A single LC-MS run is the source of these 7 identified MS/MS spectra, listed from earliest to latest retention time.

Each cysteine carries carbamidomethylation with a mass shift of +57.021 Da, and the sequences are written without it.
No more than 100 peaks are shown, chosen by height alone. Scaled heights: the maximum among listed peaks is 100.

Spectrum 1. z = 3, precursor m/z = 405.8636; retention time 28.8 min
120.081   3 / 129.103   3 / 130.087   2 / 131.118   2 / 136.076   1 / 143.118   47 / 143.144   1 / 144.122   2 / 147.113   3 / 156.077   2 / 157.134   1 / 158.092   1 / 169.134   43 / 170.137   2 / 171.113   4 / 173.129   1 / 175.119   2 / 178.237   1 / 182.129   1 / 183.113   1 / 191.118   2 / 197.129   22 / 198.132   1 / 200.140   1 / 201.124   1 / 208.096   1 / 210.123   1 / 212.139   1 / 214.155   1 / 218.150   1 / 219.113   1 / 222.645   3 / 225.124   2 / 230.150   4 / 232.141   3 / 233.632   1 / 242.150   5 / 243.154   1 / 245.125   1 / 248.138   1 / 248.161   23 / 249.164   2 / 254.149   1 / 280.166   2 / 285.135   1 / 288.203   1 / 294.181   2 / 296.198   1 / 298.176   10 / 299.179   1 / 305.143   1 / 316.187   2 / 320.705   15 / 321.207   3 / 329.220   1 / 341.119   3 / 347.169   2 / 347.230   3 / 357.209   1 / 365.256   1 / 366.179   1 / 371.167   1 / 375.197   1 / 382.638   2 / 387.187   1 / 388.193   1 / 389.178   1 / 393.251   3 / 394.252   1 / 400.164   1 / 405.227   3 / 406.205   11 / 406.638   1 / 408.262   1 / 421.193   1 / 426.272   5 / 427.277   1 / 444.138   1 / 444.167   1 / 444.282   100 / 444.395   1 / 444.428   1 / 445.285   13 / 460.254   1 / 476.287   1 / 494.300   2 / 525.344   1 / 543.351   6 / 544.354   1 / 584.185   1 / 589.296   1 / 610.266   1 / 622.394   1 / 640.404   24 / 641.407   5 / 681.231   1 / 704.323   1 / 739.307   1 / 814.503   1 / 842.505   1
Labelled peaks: y1 at 175.119 | y2 at 232.141 | y3 at 347.169 | y4 at 460.254 | y5 at 589.296 | y6 at 704.323 | y7^2+ at 421.193 | b3 at 375.197 | y1-17 at 158.092 | b2-18 at 210.123 | b5-17 at 610.266 | b5-18^2+ at 305.143 | b6-17 at 739.307 | a2 at 200.140 | immonium F at 120.081
Hits:
1) QVFHDELDGR, fairly confident
Monoisotopic mass: 1214.5680 Da | Cleavages seen: 7 of 9 | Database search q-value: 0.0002 | Observed mass: 1214.569 Da

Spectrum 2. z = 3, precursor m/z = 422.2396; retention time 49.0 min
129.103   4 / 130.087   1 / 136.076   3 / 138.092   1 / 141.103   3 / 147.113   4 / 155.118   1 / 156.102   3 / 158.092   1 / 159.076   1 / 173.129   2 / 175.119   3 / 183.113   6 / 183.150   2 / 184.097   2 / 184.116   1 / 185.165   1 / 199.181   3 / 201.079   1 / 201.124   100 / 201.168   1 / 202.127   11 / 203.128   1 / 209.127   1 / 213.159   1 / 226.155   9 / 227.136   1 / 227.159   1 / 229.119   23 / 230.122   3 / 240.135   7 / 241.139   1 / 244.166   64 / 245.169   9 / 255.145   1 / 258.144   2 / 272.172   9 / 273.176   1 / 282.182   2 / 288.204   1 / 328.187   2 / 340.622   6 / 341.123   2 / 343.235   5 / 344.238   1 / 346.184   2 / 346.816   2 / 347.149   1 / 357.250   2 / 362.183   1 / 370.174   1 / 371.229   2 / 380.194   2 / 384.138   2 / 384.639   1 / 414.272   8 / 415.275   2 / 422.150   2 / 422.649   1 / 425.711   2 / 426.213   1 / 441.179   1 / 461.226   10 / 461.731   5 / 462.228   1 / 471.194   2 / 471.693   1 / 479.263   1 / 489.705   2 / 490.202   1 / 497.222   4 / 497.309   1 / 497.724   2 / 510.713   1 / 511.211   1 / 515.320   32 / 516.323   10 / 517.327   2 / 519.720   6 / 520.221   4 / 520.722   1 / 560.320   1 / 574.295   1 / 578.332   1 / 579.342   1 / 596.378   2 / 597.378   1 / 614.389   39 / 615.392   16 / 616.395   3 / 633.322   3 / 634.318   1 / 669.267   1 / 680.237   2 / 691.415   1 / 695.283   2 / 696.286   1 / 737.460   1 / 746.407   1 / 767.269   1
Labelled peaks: y1 at 175.119 | y3 at 346.184 | y5 at 574.295 | b3 at 380.194 | b4 at 479.263 | b4^2+ at 240.135 | b5 at 578.332 | b6 at 691.415 | y1-17 at 158.092 | b3-18 at 362.183 | b5-18 at 560.320
Hits:
1) ELHVVLLDNGR, fairly confident
2) LEHVVLLDNGR, doubtful
Monoisotopic mass: 1263.6935 Da | Cleavages seen: 6 of 10 | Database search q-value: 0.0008 | Observed mass: 1263.697 Da
Likely interfering peptide: DLVTGLPK (2+), giving y1 at 147.113 | b2 at 229.119 | y2 at 244.166 | b3 at 328.187 | y3 at 357.250 | y4 at 414.272 | y5 at 515.320 | y6 at 614.389

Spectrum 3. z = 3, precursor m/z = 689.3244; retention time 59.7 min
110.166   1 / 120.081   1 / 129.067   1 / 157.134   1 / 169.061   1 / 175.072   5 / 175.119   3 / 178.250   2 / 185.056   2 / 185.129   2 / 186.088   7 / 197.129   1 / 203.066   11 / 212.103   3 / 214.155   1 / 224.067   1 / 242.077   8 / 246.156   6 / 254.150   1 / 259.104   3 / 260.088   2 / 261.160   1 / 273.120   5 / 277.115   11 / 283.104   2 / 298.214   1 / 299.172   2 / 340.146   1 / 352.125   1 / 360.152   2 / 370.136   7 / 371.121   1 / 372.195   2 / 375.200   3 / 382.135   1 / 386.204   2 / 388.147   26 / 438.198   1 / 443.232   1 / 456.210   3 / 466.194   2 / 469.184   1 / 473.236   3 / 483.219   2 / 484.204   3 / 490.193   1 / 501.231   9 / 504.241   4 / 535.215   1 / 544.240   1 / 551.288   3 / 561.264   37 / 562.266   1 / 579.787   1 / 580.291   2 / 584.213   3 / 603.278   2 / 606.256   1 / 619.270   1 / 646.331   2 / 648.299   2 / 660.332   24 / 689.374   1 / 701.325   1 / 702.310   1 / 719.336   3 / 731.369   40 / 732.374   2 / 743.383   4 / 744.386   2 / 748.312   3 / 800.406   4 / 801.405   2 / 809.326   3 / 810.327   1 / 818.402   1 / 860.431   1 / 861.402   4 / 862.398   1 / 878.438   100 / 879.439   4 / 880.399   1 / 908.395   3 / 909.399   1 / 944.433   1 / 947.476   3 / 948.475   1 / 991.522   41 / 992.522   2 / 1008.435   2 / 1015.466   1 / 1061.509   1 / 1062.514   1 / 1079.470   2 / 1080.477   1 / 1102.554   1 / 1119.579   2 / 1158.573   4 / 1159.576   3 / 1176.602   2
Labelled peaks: y1 at 175.119 | y6 at 646.331 | y7 at 743.383 | y7^2+ at 372.195 | y8 at 800.406 | y9 at 947.476 | y10 at 1061.509 | y11 at 1158.573 | y11^2+ at 579.787 | b3 at 340.146 | b4 at 469.184 | b5 at 584.213 | b7 at 809.326 | b8 at 908.395 | b13-17^2+ at 702.310 | a8 at 880.399 | immonium F at 120.081 | y11^2+ isotope at 580.291 | y7 isotope at 744.386 | y8 isotope at 801.405 | b7 isotope at 810.327 | b8 isotope at 909.399 | y9 isotope at 948.475 | y10 isotope at 1062.514 | y11 isotope at 1159.576
Hits:
1) AMHEDPQVPNFGPPGYGPR, fairly confident
Monoisotopic mass: 2064.9476 Da | Cleavages seen: 11 of 18 | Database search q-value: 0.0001 | Observed mass: 2064.951 Da
Likely interfering peptide: DSGQIFAVGEEAR (2+), giving b2 at 203.066 | y2 at 246.156 | b3 at 260.088 | y3 at 375.200 | b4 at 388.147 | b5 at 501.231 | y4 at 504.241 | y5 at 561.264 | b6 at 648.299 | y6 at 660.332 | b7 at 719.336 | y7 at 731.369 | b8 at 818.402 | y8 at 878.438 | y9 at 991.522 | y10 at 1119.579 | y11 at 1176.602

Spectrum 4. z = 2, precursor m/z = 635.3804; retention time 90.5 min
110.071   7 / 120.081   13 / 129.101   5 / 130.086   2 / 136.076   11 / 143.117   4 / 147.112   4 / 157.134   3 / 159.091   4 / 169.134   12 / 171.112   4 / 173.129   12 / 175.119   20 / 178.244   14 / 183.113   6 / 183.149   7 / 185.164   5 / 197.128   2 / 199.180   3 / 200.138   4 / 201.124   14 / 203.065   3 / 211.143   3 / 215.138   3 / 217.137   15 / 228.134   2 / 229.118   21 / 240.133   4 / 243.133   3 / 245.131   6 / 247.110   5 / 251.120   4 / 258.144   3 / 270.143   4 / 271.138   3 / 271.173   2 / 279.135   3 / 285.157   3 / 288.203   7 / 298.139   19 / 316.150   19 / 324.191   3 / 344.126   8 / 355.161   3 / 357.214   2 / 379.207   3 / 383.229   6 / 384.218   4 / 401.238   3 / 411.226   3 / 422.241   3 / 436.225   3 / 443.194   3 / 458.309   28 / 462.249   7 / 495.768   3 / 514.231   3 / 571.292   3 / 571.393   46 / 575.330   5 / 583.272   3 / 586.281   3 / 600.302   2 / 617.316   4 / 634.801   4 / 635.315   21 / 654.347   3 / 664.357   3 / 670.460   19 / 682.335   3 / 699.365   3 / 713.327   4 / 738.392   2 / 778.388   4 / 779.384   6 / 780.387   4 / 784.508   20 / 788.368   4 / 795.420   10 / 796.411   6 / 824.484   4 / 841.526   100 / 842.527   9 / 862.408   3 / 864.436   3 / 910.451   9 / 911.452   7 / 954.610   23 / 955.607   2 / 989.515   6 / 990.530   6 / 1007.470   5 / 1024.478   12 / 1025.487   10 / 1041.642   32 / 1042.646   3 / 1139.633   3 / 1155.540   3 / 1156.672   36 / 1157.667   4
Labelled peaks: y1 at 175.119 | y2 at 288.203 | y4 at 458.309 | y5 at 571.393 | y6 at 670.460 | y7 at 784.508 | y8 at 841.526 | y9 at 954.610 | y10 at 1041.642 | y11 at 1156.672 | b2 at 229.118 | b3 at 316.150 | b6 at 600.302 | b7 at 699.365 | y2-17 at 271.173 | y11-17 at 1139.633 | b3-18 at 298.139 | b4-18 at 411.226 | b6-17 at 583.272 | b7-17 at 682.335 | b8-17 at 795.420 | a2 at 201.124 | internal LG-28 at 143.117 | internal LG at 171.112 | internal DS at 203.065 | internal SLG-18 at 240.133 | internal SLG at 258.144 | internal GNV at 271.138 | internal LGN at 285.157 | y8 isotope at 842.527 | y9 isotope at 955.607 | y10 isotope at 1042.646 | y11 isotope at 1157.667
Hits:
1) IDSLGNVIGIIR, confident
Monoisotopic mass: 1268.7452 Da | Cleavages seen: 10 of 11 | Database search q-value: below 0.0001 | Observed mass: 1268.746 Da

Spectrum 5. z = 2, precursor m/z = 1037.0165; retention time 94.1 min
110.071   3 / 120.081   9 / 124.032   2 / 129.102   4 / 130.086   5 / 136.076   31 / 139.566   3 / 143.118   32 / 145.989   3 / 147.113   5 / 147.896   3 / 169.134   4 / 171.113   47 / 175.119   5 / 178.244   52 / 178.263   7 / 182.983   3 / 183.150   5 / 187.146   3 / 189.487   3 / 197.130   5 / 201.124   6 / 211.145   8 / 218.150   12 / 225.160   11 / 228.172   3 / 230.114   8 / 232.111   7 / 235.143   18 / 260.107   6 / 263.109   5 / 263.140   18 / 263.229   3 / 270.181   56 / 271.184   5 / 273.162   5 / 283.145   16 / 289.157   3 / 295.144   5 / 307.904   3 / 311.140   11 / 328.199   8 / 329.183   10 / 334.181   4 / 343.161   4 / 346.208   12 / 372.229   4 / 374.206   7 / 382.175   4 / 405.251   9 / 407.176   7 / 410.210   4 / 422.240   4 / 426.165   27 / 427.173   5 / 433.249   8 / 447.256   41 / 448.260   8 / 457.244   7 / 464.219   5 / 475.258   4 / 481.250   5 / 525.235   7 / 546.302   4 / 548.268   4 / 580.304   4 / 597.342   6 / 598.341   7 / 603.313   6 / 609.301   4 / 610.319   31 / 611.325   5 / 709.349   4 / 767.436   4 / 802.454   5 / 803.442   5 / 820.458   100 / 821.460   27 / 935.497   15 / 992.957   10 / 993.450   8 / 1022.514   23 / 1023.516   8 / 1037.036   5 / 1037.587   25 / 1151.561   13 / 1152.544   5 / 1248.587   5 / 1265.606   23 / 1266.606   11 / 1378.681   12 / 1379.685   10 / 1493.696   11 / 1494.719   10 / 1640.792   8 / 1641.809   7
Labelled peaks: y1 at 147.113 | y2 at 218.150 | y3 at 346.208 | y4 at 447.256 | y5 at 610.319 | y7 at 820.458 | y9 at 1022.514 | y10 at 1151.561 | y11 at 1265.606 | y12 at 1378.681 | y13 at 1493.696 | y14 at 1640.792 | b2 at 171.113 | b3 at 270.181 | b4 at 433.249 | y1-18 at 129.102 | y1-17 at 130.086 | y2-17 at 201.124 | y3-18 at 328.199 | y3-17 at 329.183 | y7-18 at 802.454 | y11-17 at 1248.587 | a2 at 143.118 | a4 at 405.251 | internal PL-28 at 183.150 | internal PL at 211.145 | internal TQ at 230.114 | internal VY-28 at 235.143 | internal VY at 263.140 | internal YF-28 at 283.145 | internal YF at 311.140 | internal DLN at 343.161 | internal PLY at 374.206 | internal VYF at 410.210 | internal YFD at 426.165 | internal PLYT at 475.258 | internal VYFD at 525.235 | internal PLYTQ at 603.313 | immonium F at 120.081 | immonium Y at 136.076 | b3 isotope at 271.184 | y4 isotope at 448.260 | y5 isotope at 611.325 | y7 isotope at 821.460 | y9 isotope at 1023.516 | y11 isotope at 1266.606 | y12 isotope at 1379.685
Hits:
1) AVVYFDLNESDPLYTQAK, confident
Monoisotopic mass: 2072.0102 Da | Cleavages seen: 14 of 17 | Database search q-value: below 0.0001 | Observed mass: 2072.018 Da

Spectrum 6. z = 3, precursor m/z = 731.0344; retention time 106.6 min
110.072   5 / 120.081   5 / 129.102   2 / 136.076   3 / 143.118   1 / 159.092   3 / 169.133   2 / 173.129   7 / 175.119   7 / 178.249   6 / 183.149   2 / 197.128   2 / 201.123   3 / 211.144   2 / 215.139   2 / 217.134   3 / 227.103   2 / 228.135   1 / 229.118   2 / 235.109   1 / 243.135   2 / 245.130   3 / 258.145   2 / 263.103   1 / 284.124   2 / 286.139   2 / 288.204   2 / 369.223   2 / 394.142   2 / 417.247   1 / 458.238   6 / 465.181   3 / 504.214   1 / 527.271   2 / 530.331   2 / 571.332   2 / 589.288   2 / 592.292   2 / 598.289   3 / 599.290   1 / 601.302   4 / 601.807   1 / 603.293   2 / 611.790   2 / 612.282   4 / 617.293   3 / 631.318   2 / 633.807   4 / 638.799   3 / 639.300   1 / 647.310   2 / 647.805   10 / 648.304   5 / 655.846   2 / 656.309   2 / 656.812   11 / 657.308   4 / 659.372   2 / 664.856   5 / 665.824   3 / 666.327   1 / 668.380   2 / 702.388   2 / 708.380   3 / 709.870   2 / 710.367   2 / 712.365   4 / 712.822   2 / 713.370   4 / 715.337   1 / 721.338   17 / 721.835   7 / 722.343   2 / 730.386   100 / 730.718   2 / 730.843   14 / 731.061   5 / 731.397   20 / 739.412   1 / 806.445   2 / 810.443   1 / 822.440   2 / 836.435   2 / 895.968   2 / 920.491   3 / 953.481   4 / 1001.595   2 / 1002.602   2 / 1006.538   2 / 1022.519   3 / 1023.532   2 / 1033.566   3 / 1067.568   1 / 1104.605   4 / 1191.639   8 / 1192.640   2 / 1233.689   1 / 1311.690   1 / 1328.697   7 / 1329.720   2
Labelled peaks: y1 at 175.119 | y3 at 417.247 | y4 at 530.331 | y5 at 659.372 | y6 at 806.445 | y7 at 920.491 | y8 at 1033.566 | y9 at 1104.605 | y10 at 1191.639 | y11 at 1328.697 | y11^2+ at 664.856 | y14^2+ at 822.440 | y15^2+ at 895.968 | y16^2+ at 953.481 | b3 at 286.139 | y11-17 at 1311.690 | y11-18^2+ at 655.846 | a3 at 258.145 | internal DFM at 394.142 | internal DFMA at 465.181 | immonium H at 110.072 | immonium F at 120.081 | y10 isotope at 1192.640
Hits:
1) DGIDFMAIHSALNFEILER, confident
Monoisotopic mass: 2190.0779 Da | Cleavages seen: 13 of 18 | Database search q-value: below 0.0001 | Observed mass: 2190.081 Da

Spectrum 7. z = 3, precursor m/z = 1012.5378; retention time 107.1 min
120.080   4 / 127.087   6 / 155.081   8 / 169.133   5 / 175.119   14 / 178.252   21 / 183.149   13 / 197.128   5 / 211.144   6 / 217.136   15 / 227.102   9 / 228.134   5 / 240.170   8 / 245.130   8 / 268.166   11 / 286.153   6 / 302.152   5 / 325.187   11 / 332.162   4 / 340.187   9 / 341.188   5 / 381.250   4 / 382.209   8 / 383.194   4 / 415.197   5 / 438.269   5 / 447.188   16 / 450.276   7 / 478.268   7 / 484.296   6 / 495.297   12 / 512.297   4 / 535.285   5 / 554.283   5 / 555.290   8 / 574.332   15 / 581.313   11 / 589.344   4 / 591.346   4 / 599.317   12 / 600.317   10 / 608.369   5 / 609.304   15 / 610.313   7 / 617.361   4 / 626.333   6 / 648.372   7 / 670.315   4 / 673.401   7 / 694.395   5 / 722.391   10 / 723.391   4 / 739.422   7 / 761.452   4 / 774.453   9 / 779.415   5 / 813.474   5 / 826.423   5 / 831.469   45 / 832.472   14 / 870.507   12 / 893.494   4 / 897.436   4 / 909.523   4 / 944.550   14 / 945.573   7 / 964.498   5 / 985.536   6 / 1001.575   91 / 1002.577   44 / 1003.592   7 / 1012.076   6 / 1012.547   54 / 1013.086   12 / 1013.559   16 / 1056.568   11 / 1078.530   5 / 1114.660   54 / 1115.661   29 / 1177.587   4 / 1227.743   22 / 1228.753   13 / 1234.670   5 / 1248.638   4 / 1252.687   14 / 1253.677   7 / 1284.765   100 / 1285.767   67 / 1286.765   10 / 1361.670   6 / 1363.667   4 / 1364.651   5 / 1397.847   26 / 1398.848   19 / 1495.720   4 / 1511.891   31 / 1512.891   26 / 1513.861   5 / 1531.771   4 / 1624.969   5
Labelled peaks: y6 at 617.361 | y8 at 813.474 | y9 at 870.507 | y10 at 985.536 | y11 at 1056.568 | y13 at 1252.687 | b9 at 826.423 | y13-18 at 1234.670 | immonium F at 120.080
Hits:
1) ELAGAGVDLIELGVPFSDPVADGPVIQAASK, fairly confident
Monoisotopic mass: 3034.5863 Da | Cleavages seen: 7 of 30 | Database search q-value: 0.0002 | Observed mass: 3034.592 Da
Likely interfering peptide: MLGPINLGLLGLGTVGSGVVR (2+), giving y1 at 175.119 | b2 at 245.130 | b3 at 302.152 | y6 at 574.332 | b6 at 626.333 | y7 at 673.401 | y9 at 831.469 | b9 at 909.523 | y10 at 944.550 | y11 at 1001.575 | y12 at 1114.660 | y13 at 1227.743 | y14 at 1284.765 | y15 at 1397.847 | y16 at 1511.891 | y17 at 1624.969

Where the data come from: The sample analysed here came from Moorella thermoacetica ATCC 39073. Proteins extracted with 1% SDS and 8 M urea, sonicated, trypsin digested, C18 spin column cleanup; EASY-nano-LC 1200 coupled to Orbitrap Fusion Lumos, DDA, label-free. Recorded for this sample: strain: ATCC 39073. Digestion was done with trypsin. Fragmentation by HCD; spectra measured on Orbitrap Fusion Lumos.